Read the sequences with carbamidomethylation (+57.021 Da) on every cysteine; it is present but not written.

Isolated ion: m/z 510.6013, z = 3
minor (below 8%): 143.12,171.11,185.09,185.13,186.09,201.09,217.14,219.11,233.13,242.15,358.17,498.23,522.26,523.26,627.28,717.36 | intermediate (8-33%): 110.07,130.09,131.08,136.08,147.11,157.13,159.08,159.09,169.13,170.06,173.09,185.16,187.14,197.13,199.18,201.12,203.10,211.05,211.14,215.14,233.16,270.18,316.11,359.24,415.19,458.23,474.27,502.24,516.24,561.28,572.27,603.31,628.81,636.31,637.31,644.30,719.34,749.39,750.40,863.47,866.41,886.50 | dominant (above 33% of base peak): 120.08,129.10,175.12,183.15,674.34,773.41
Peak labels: 175.12 [y1 +R] | 359.24 [y3 +IA] | 474.27 [y4 +D] | 603.31 [y5 +E] | 674.34 [y6 +A] | 773.41 [y7 +V] | 886.50 [y8 +L] | 159.08 [b2 +SA] | 516.24 [b6] | 644.30 [b7 +Q] | 498.23 [b6-H2O] | 131.08 [a2] | 316.11 [int. AED] | 358.17 [int. AATN]
Possible identities:
#1 SAATNAQLVAEDIAR (prob. 99%)
Mods: none
Theoretical neutral mass: 1528.7845 Da
Error: -1.6 ppm
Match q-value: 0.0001
Precursor neutral mass: 1528.782 Da
Order not fixed by the main ion series: S1-A2, A3-A6, I13-A14
Probably mixed in: GVILNAFER (2+), giving 270.18 [b3] | 522.26 [y4] | 636.31 [y5] | 749.39 [y6]

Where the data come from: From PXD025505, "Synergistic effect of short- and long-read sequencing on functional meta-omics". The protein sample was treated with trypsin for digestion. MS instrument: Q Exactive HF.